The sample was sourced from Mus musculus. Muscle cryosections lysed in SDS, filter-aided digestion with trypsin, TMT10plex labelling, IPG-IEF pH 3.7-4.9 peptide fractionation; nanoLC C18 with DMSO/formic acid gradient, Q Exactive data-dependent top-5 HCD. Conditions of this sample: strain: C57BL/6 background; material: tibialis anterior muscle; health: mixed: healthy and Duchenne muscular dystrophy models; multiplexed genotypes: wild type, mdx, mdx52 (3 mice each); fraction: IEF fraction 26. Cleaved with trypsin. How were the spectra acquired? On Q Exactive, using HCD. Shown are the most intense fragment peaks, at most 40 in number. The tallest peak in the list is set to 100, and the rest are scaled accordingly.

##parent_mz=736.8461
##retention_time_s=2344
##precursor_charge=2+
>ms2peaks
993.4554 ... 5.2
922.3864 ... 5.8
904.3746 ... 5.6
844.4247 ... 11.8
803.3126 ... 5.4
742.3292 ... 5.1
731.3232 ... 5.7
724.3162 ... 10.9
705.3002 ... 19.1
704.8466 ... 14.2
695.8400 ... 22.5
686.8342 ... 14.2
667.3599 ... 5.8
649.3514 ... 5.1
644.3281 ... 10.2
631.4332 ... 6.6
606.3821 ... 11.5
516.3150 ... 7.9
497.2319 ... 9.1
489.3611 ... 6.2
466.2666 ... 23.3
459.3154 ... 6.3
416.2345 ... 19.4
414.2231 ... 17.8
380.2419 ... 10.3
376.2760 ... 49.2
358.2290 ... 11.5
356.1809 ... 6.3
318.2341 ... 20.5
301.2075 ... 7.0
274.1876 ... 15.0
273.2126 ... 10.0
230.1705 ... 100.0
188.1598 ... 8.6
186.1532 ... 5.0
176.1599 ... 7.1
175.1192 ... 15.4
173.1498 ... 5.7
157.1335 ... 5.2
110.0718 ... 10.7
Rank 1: (tmt)-ADYADFM(ox)K(tmt), carrying a calcium ion in place of two protons (+37.947 Da) at an undetermined site (prob. 90%)
From protein: Nebulin (Neb, A0A571BF58) | Residues: 1921-1928 | Organism: Mus musculus
Peak identities:
230.1705 → intact tag
376.2760 → y1
416.2345 → b2
704.8466 → p-CH4SO(2+)
606.3821 → y3-CH4SO
273.2126 → a1
301.2075 → b1
459.3154 → y2-CH4SO
803.3126 → b5
993.4554 → y6-CH4SO